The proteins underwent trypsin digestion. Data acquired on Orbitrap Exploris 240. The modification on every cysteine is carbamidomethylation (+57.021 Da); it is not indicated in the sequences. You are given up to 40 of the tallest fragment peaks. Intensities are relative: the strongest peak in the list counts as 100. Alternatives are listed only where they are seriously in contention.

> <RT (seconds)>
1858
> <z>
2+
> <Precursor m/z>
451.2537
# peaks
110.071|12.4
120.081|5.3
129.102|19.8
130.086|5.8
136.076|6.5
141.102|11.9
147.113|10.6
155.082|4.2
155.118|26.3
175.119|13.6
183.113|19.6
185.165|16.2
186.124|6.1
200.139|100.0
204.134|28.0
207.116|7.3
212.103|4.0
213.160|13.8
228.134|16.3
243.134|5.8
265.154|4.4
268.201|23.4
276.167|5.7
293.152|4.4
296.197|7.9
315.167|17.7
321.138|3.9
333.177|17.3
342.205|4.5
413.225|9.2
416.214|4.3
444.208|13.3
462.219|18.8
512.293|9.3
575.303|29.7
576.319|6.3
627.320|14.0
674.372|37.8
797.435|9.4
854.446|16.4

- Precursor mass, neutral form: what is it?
  The neutral mass is 900.493 Da, from (m/z − 1.00728) × 2.

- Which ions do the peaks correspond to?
  147.113 (y1), 204.134 (y2), 333.177 (y3), 462.219 (y4), 575.303 (y5), 674.372 (y6), 228.134 (b2), 129.102 (y1-H2O), 130.086 (y1-NH3), 186.124 (y2-H2O), 315.167 (y3-H2O), 444.208 (y4-H2O), 200.139 (a2), 185.165 (int. IV-CO), 213.160 (int. IV), 243.134 (int. LE), 342.205 (int. VLE)

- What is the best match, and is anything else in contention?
  NIVLEEGK
Conf.: secure

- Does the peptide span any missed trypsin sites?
  It has none.

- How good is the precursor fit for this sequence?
  Compared with the calculated m/z (451.2531), the error amounts to +1.3 ppm.